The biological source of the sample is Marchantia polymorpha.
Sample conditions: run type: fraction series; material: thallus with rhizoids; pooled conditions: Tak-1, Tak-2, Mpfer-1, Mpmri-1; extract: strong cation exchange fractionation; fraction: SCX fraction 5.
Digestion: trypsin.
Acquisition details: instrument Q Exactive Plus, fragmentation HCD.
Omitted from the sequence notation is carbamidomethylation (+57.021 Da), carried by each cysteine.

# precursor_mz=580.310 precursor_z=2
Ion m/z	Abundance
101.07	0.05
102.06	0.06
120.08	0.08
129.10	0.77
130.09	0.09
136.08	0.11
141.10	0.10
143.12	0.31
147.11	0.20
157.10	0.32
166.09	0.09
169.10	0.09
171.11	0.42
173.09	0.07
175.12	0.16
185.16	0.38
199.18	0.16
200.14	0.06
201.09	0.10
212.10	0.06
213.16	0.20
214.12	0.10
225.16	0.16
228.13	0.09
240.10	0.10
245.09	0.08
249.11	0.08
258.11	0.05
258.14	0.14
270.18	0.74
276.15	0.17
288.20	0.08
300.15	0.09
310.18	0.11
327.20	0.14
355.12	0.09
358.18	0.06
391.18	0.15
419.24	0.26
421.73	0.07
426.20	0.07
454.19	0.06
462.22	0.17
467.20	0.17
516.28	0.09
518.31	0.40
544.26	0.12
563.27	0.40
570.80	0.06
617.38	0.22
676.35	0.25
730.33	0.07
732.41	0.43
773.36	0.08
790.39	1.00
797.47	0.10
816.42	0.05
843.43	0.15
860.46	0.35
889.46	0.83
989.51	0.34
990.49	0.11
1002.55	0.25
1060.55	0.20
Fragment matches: 101.07 is imm Q; 102.06 is imm E; 143.12 is a2; 171.11 is b2; 175.12 is y1; 288.20 is y2; 300.15 is b3; 419.24 is y3; 421.73 is y7-H2O 2+; 518.31 is y4; 617.38 is y5; 732.41 is y6; 843.43 is y7-NH3; 860.46 is y7; 989.51 is y8; 1060.55 is y9
Peptide: VAEQDVVMLR [0.99]
Intensity explained: 28%; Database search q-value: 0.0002; Order taken from the database: none